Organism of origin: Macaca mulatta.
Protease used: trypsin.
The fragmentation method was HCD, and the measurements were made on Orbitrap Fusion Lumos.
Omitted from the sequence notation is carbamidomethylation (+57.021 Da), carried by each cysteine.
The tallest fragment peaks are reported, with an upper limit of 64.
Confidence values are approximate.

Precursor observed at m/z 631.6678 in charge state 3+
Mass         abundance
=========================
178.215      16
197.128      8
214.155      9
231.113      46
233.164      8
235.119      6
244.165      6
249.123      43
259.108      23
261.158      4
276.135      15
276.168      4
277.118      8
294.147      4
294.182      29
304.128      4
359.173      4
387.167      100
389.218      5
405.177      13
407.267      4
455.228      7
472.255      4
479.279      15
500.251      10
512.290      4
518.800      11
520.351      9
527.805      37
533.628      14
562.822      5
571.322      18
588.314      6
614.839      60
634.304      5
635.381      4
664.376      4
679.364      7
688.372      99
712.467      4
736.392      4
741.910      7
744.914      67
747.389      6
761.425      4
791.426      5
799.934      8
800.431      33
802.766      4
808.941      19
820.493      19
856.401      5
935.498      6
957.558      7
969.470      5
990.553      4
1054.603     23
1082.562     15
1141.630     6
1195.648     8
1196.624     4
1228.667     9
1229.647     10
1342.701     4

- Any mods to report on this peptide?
  Modifications to report: none.

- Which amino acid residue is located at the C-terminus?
  Lysine (K).

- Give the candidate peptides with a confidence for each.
  EFQLFSSPHGKDLLFK (0.99)

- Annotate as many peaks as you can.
  233.164: internal LF-CO
235.119: internal PH
249.123: a2
259.108: b2-H2O
261.158: internal LF
276.135: internal FQ
277.118: b2
294.182: y2
387.167: b3-H2O
389.218: internal FQL
405.177: b3
407.267: y3
479.279: y8++
500.251: b4-H2O
518.800: y9-H2O++
520.351: y4
527.805: y9++
571.322: y10++
614.839: y11++
635.381: y5
679.364: y12-H2O++
688.372: y12++
744.914: y13++
799.934: y14-H2O++
800.431: y14-NH3++
808.941: y14++
820.493: y7
957.558: y8
1054.603: y9
1141.630: y10
1228.667: y11

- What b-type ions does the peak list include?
  b2 and b3.